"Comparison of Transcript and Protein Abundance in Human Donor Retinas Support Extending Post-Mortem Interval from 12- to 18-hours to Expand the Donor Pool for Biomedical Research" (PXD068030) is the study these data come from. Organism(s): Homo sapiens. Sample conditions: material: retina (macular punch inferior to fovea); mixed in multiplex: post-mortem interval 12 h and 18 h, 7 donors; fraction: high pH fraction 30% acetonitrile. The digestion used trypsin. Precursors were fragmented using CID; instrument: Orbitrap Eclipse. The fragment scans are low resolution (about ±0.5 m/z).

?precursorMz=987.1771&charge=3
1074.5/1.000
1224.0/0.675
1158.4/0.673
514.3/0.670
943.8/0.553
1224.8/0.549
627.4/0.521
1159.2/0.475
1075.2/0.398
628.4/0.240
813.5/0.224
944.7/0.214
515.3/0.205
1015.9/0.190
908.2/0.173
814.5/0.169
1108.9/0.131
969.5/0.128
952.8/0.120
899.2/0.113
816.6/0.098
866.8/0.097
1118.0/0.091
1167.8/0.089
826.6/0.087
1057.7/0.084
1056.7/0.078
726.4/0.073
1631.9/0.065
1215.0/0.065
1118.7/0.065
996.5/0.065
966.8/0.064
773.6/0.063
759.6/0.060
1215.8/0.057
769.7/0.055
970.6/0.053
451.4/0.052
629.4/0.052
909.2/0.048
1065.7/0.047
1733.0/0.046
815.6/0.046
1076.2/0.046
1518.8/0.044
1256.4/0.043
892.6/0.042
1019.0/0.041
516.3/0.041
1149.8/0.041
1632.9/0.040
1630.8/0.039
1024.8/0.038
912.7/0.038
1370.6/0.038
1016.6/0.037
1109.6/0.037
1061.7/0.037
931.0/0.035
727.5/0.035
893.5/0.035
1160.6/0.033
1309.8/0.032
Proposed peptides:
#1 [TMTpro]-ASGVC[Carbamidomethyl]IDSEFFLTTASGVSVLPQNR | very likely
Molecular formula: C123[13C]7H208N32[15N]2O42S | Calculated monoisotopic mass: 2958.5082 Da | Precursor error: +0.4 ppm | Explained intensity: 61% | Bond coverage: 11 of 24 | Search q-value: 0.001 | Protein: Secernin-1 (SCRN1, Q12765) | Measured neutral mass: 2958.509 Da
Peak assignments:
514.3	y4
627.4	y5
726.4	y6
813.5	y7
912.7	y8
969.5	y9
1056.7	y10
892.6	b6
1370.6	b10
1630.8	b12
866.8	b13²⁺
952.8	b15²⁺
1074.5	b18²⁺
1118.0	b19²⁺
1224.0	b21²⁺
908.2	b14-H2O²⁺
943.8	b15-H2O²⁺
1158.4	b20-H2O²⁺
1015.9	b17-H2O²⁺ or b17-NH3²⁺
515.3	y4 iso1
628.4	y5 iso1
727.5	y6 iso1
970.6	y9 iso1